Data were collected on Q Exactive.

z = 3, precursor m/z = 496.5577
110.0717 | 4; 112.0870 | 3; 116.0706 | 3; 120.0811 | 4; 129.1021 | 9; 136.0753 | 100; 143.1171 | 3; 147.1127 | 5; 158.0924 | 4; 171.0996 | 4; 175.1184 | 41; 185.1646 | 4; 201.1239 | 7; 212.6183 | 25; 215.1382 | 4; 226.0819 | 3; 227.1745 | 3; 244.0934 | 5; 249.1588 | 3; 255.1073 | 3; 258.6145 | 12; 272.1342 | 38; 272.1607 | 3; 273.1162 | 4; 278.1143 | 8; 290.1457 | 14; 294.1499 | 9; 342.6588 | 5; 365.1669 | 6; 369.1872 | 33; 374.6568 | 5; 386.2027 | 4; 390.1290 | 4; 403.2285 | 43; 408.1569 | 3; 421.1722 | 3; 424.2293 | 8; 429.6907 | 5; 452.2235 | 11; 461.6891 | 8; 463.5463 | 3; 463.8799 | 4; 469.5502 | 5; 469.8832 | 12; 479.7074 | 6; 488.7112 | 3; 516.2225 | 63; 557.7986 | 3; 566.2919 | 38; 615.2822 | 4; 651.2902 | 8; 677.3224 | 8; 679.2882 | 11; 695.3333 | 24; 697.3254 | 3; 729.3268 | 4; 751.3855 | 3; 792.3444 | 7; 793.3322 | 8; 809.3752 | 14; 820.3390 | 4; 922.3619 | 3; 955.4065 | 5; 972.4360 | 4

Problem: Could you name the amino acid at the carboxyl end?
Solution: Arginine, written R.

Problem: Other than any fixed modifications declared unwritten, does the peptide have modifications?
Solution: Yes, the peptide carries oxidation on M4.

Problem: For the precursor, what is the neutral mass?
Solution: Mass (neutral) 1486.651 Da, computed as (m/z − 1.00728) × 3.

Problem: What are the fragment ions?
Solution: y1 +R = 175.1184, y2 +D = 290.1457, y3 +L = 403.2285, y4 +Y = 566.2919, y5 +E = 695.3333, y6 +N = 809.3752, y7 +Y = 972.4360, b2 +RD = 272.1342, b3 +P = 369.1872, b4 +M[Oxidation] = 516.2225, b4(2+) = 258.6145, b5 +Y = 679.2882, b6 +N = 793.3322, b7 +E = 922.3619, b7(2+) = 461.6891, y1-NH3 = 158.0924, y2-NH3 = 273.1162, y3-NH3 = 386.2027, y5-H2O = 677.3224, y6-NH3 = 792.3444, y7-NH3 = 955.4065, b2-NH3 = 255.1073, b4-CH4SO = 452.2235, b5-CH4SO = 615.2822, b6-CH4SO = 729.3268, a5 = 651.2902, internal-NE-H2O = 226.0819, internal-NE = 244.0934, internal-YN = 278.1143, internal-PM[Oxidation]Y = 408.1569, imm R-NH3 = 112.0870, imm Y = 136.0753

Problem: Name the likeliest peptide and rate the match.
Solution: RDPM[Oxidation]YNEYLDR [secure, 99%]

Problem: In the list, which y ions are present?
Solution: y1, y2, y3, y4, y5, y6 and y7.

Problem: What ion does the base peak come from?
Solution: m/z 136.0753 is due to imm Y, that is, the immonium ion of tyrosine.

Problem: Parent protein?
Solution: Golgi to ER traffic protein 4 homolog (GET4, Q7L5D6), residues 268 to 278.

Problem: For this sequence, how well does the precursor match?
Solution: The calculated m/z equals 496.5576; accordingly, the error equals +0.1 ppm.